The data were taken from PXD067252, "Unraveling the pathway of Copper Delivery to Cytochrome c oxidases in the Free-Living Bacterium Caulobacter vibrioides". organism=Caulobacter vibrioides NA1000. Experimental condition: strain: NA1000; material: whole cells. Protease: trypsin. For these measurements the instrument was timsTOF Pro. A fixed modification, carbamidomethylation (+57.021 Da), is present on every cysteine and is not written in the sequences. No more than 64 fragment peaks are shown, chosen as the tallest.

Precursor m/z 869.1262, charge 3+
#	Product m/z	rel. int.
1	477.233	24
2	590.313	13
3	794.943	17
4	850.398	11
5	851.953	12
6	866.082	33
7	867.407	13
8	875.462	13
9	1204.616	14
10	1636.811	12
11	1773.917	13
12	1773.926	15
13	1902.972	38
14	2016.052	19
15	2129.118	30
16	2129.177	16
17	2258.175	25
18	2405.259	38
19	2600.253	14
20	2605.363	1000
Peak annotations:
* 477.233 = b4
* 590.313 = b5
* 850.398 = y7
* 851.953 = y15++
* 1773.926 = y16
* 1902.972 = y17
* 2016.052 = y18
* 2129.118 = y19
* 2258.175 = y20
* 2405.259 = y21
* 2605.363 = precursor
Putative peptide: VTFEILEADKRPVSAVADNFEVR
Chance of being right: 90%
Formula: C116H185N31O37
Precursor error: +0.8 ppm
Backbone bonds with an ion: 8 of 22
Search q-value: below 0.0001
Source protein: NAD kinase (nadK, P58056)
Location: 202-224
Taxon: Caulobacter vibrioides
Measured neutral mass: 2604.357 Da
Residues the ladder does not order: V1-T2, D9-V16, A17-R23